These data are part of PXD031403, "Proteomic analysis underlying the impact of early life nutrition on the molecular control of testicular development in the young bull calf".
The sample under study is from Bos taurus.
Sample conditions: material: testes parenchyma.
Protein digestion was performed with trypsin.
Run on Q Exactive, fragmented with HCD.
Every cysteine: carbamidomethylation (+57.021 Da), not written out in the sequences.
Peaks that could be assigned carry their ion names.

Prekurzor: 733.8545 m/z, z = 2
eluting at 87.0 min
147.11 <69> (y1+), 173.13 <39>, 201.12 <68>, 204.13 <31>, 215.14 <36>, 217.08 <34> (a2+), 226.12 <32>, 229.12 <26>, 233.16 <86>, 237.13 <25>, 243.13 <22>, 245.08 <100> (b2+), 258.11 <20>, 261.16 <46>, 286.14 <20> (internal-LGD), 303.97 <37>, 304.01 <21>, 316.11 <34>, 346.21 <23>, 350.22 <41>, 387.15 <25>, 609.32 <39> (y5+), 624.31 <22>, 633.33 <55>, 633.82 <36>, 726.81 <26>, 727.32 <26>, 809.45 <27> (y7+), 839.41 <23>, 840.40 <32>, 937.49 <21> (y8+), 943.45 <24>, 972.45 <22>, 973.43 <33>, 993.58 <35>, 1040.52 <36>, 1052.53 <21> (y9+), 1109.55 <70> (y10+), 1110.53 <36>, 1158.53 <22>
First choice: DELGDQSLSDFLK
Confidence: 99%
Formula: C63H99N15O25 | Precursor mass error: +0.5 ppm | Explained intensity: 28% | Cleavages seen: 7 of 12 | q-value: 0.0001 | Source protein: GTPase, IMAP family member 7 (GIMAP7, Q2KJJ4) | Neutral mass: 1465.694 Da